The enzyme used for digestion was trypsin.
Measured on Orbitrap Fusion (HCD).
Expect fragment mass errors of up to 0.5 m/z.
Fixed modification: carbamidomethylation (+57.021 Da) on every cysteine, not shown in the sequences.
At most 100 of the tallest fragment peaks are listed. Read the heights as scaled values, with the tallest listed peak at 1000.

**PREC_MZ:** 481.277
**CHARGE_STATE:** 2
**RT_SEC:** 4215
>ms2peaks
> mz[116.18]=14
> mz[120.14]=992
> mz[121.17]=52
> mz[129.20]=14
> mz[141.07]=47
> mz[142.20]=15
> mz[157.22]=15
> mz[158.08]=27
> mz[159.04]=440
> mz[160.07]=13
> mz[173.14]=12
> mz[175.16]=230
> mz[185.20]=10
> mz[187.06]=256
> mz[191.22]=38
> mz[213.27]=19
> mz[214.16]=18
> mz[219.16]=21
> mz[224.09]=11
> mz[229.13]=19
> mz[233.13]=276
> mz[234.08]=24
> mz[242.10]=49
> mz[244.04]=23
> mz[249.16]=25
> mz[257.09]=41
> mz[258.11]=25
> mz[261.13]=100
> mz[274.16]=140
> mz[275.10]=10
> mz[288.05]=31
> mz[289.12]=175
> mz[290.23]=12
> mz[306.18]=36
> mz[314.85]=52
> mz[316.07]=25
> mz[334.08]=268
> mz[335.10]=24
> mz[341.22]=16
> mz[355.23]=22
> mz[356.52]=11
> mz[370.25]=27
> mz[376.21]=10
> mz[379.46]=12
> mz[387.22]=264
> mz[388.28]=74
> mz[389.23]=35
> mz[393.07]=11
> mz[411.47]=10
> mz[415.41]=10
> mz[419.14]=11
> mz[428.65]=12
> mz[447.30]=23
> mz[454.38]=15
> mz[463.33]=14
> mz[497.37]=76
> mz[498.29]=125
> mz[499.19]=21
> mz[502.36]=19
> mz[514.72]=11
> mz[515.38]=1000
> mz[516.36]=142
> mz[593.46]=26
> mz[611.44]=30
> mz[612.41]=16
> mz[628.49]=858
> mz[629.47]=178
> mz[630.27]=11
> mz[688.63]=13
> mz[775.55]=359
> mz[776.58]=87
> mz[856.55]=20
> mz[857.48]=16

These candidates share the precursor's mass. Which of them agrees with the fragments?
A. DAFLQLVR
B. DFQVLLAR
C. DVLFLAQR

Answer A: DAFLQLVR. Ion types: b and y; matched: 12 for A, 1 for B and 2 for C.

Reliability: 0.99
Matched peaks:
175.16: y1
274.16: y2
387.22: y3
515.38: y4
628.49: y5
314.85: y5++
775.55: y6
187.06: b2
334.08: b3
447.30: b4
158.08: y1-NH3
257.09: y2-NH3
370.25: y3-NH3
497.37: y4-H2O
498.29: y4-NH3
611.44: y5-NH3
159.04: a2
306.18: a3
120.14: Imm-F
499.19: y4-NH3 isotope
516.36: y4 isotope
612.41: y5-NH3 isotope
629.47: y5 isotope
776.58: y6 isotope